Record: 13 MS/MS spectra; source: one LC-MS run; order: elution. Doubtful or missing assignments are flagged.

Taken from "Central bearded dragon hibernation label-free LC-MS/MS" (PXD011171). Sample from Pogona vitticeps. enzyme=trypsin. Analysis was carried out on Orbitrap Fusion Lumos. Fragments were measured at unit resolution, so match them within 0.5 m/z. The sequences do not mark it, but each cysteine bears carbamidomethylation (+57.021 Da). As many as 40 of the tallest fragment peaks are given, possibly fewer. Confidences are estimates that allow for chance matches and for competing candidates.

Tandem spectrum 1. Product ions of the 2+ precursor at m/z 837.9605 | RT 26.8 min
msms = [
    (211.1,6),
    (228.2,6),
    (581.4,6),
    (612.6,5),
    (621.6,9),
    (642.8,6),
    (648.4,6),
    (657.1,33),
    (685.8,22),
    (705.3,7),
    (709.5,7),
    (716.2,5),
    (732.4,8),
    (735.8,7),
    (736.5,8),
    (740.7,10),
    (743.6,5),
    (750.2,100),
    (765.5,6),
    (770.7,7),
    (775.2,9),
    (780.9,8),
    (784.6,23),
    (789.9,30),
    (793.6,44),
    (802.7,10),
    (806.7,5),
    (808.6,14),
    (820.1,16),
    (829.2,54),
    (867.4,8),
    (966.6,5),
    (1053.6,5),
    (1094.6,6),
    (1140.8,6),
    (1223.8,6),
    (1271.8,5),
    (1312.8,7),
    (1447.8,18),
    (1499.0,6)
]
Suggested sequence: not identified

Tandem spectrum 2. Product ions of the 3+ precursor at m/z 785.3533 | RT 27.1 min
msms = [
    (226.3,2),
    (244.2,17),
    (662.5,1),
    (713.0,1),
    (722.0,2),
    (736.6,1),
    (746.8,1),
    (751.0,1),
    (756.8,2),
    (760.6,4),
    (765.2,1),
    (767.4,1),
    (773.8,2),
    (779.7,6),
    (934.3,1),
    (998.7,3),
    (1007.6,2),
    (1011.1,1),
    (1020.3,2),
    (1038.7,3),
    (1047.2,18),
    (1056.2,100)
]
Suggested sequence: unknown

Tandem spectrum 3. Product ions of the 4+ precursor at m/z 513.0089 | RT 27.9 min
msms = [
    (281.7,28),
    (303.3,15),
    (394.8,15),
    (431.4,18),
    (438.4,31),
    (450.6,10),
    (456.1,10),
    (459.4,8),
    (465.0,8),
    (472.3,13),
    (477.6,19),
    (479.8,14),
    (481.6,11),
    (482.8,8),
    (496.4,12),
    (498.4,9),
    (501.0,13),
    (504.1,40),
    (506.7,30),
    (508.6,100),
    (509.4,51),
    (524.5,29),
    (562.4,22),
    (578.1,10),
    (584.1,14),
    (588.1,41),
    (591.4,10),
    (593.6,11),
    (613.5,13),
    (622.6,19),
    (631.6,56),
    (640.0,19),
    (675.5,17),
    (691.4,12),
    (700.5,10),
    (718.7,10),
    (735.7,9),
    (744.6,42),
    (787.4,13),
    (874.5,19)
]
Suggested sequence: not identified

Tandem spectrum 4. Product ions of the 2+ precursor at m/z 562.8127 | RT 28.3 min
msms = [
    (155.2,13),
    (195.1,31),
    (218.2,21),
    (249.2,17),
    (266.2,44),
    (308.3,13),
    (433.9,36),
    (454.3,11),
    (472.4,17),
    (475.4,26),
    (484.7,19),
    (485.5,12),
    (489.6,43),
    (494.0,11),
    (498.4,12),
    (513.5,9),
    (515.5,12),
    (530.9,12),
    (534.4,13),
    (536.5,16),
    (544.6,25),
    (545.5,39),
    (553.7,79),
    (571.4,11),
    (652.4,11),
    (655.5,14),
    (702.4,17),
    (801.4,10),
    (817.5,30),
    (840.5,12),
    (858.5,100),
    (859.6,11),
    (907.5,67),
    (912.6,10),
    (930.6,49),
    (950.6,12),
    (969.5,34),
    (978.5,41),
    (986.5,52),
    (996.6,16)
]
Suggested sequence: GHIIRNSEAK (0.95)
Peak annotations: 553.7 = p-H2O++ | 907.5 = b8 | 930.6 = y8 | 978.5 = b9 | 195.1 = b2 | 817.5 = y7 | 218.2 = y2 | 534.4 = y9++ | 308.3 = b3 | 950.6 = a9 | 454.3 = b8++ | 912.6 = y8-H2O

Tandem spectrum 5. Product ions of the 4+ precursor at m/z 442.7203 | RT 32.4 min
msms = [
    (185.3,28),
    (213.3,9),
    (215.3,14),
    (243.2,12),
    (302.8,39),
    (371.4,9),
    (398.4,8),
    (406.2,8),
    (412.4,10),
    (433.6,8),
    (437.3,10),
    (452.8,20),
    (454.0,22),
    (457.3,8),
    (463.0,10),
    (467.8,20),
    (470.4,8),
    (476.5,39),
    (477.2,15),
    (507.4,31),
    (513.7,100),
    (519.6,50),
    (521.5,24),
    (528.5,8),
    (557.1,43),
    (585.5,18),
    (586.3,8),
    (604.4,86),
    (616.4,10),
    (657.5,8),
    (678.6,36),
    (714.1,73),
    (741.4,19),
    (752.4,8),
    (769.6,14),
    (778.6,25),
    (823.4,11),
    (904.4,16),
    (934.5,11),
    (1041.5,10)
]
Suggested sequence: VLEAGEKHYHPTCAR (0.99)
Peak annotations: 604.4 = y5 | 714.1 = y12++ | 519.6 = y13+++ | 557.1 = y14+++ | 476.5 = y12+++ | 302.8 = y5++ | 678.6 = y11++ | 507.4 = y4 | 185.3 = a2 | 778.6 = y13++ | 521.5 = y8++ | 452.8 = y7++ or y11+++ | 741.4 = y6 | 585.5 = y9++ | 904.4 = y7 | 769.6 = y13-H2O++ | 1041.5 = y8 | 371.4 = y6++ | 213.3 = b2 | 433.6 = y10+++ | 406.2 = y3 | 470.4 = b5

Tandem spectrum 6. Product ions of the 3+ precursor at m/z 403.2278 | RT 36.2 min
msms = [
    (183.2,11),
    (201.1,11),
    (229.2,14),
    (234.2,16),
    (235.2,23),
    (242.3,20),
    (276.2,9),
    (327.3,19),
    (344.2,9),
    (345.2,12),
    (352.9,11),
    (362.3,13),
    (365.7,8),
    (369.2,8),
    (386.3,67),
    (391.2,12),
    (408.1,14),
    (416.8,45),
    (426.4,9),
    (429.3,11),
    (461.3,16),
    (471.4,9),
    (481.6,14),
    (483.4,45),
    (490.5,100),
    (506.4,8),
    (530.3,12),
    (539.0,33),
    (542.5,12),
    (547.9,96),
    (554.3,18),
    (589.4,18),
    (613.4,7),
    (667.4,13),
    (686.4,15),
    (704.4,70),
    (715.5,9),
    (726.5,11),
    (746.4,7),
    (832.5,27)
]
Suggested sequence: LDFKDKVQSK (0.99)
Peak annotations: 490.5 = y8++ | 547.9 = y9++ | 704.4 = y6 | 416.8 = y7++ | 539.0 = y9-H2O++ | 832.5 = y7 | 327.3 = y8+++ | 589.4 = y5 | 461.3 = y4 | 234.2 = y2 | 686.4 = y6-H2O | 229.2 = b2 | 362.3 = y3 | 345.2 = y3-NH3 | 352.9 = y6++ | 201.1 = a2

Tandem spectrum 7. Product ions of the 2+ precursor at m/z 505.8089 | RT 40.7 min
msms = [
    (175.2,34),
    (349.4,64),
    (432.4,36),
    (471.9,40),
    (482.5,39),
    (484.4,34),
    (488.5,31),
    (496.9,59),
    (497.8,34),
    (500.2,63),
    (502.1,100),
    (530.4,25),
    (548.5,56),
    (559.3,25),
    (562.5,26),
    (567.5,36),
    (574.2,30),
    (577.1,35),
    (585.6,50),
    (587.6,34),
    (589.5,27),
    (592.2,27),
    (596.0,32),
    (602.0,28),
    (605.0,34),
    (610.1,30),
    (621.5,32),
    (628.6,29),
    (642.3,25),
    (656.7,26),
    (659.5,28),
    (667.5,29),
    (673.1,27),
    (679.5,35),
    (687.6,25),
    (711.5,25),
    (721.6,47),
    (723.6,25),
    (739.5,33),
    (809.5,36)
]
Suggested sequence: unassigned

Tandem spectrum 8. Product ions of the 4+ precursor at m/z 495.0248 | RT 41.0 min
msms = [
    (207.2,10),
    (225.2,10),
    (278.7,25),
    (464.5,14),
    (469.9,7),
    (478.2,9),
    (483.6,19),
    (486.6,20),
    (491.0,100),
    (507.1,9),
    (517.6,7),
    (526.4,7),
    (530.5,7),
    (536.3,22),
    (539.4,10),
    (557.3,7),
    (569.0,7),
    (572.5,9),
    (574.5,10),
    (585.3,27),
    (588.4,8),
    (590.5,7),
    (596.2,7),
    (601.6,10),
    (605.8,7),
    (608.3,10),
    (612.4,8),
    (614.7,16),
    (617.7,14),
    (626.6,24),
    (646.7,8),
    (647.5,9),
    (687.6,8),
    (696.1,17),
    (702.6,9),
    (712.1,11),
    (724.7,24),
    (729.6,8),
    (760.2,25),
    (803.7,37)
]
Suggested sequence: HSFSAGPEILRPEKRPR (0.99)
Peak annotations: 803.7 = y14++ | 585.3 = y15+++ | 760.2 = y13++ | 278.7 = y4++ | 724.7 = y12++ | 536.3 = y14+++ | 483.6 = y12+++ | 696.1 = y11++ | 225.2 = b2 | 539.4 = y4-NH3 | 702.6 = b13-H2O++ | 647.5 = y10++ | 507.1 = y13+++ | 646.7 = b12++ | 526.4 = y8++ | 469.9 = y7++

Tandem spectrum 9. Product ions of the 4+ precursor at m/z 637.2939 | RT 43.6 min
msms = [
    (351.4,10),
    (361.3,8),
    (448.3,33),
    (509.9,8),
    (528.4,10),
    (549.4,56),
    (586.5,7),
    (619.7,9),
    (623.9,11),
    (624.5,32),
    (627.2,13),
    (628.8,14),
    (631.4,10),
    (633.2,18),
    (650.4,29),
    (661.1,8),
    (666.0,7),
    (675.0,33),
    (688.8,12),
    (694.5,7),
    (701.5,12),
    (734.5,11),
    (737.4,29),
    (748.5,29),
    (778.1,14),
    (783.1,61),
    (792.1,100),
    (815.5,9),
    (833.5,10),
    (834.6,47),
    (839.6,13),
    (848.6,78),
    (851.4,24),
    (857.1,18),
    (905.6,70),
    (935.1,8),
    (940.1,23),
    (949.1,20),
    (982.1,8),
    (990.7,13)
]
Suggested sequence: GMSADRERDENSFSLNSTTSSVR (0.99)
Peak annotations: 792.1 = b14++ | 848.6 = b15++ | 905.6 = b16++ | 783.1 = b14-H2O++ | 549.4 = y5 | 675.0 = b12++ | 448.3 = y4 | 748.5 = b13++ | 650.4 = y6 | 737.4 = y7 | 851.4 = y8 | 940.1 = b17-H2O++ | 949.1 = b17++ | 839.6 = b15-H2O++ | 990.7 = b18-H2O++ | 631.4 = b11++ | 833.5 = y8-H2O | 528.4 = b14+++ | 361.3 = y3 | 509.9 = b9++ | 666.0 = b12-H2O++

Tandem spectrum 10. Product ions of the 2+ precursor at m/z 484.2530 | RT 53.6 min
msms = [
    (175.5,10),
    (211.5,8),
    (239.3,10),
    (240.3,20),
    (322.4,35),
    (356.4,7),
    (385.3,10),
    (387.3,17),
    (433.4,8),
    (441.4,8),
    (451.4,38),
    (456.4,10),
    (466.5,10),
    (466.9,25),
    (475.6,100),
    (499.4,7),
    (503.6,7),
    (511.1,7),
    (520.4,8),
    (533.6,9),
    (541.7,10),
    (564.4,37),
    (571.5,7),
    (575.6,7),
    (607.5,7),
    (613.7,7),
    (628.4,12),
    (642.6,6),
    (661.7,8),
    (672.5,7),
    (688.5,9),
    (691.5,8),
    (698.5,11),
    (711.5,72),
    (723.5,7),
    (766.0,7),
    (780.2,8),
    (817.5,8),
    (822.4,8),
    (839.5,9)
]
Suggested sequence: QQFLEFR (0.99)
Peak annotations: 475.6 = p-H2O++ | 711.5 = y5 | 451.4 = y3 | 564.4 = y4 | 322.4 = y2 | 240.3 = b2-NH3 | 387.3 = b3-NH3 | 628.4 = b5-H2O | 239.3 = b2-H2O | 839.5 = y6 | 822.4 = y6-NH3 | 433.4 = y3-H2O | 356.4 = y5++ | 499.4 = b4-H2O

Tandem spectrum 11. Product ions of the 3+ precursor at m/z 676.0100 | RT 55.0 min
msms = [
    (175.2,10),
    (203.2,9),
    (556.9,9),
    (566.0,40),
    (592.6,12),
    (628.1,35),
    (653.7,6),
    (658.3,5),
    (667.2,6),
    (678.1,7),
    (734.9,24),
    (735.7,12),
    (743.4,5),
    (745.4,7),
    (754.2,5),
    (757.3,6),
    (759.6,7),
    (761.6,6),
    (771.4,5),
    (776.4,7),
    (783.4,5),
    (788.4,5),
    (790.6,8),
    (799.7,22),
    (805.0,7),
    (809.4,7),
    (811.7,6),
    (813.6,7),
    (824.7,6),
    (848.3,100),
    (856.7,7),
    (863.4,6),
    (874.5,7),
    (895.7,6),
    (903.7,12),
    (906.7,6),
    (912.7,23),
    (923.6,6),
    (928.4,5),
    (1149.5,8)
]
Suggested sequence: AMEPEDVAAPAVWRQSLR (0.90)
Peak annotations: 848.3 = y15++ | 566.0 = y15+++ | 628.1 = y11++ | 734.9 = y13++ | 912.7 = y16++ | 799.7 = y14++ | 903.7 = y16-H2O++ | 592.6 = y10++ | 175.2 = y1 | 556.9 = y9++ | 203.2 = b2 | 790.6 = y14-H2O++

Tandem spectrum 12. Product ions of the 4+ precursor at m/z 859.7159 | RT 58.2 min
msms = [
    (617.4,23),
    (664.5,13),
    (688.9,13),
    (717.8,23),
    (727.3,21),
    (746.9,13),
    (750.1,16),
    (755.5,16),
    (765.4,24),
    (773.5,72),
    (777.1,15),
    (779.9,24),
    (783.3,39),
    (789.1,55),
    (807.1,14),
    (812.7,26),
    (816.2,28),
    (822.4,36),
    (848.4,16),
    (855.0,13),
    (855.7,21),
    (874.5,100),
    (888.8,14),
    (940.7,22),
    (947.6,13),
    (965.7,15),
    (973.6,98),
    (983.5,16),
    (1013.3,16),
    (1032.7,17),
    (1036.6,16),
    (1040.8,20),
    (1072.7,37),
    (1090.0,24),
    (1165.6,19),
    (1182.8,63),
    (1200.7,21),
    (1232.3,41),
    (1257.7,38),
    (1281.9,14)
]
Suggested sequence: DGVVHGVTTVAEKTKEQVSNVGGAVVTGVTAVAQK (0.90)
Peak annotations: 874.5 = y9 | 973.6 = y10 | 773.5 = y8 | 1182.8 = b24++ | 789.1 = b24+++ | 1232.3 = b25++ | 1257.7 = y14 | 1072.7 = y11 | 779.9 = y17++ | 1090.0 = b21++ | 765.4 = b8 | 617.4 = y6 | 1200.7 = y13 | 1040.8 = b20++ | 1165.6 = b12 | 848.4 = b9-H2O | 1036.6 = b11 | 983.5 = b19++ | 965.7 = b10 | 888.8 = b27+++ | 1281.9 = b26++ | 947.6 = b10-H2O | 664.5 = b7

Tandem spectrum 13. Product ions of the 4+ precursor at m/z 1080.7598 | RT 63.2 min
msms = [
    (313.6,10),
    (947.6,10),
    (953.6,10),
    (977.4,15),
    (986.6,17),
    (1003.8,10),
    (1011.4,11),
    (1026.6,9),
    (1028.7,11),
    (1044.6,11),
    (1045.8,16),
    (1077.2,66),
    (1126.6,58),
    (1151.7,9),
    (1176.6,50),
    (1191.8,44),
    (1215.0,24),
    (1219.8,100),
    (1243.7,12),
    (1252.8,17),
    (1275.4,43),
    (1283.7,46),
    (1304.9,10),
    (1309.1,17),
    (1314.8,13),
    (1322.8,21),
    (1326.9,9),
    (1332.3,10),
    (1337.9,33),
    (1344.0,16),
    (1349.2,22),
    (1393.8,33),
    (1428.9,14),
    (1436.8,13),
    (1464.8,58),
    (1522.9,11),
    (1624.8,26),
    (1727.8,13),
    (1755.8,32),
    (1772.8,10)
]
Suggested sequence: none found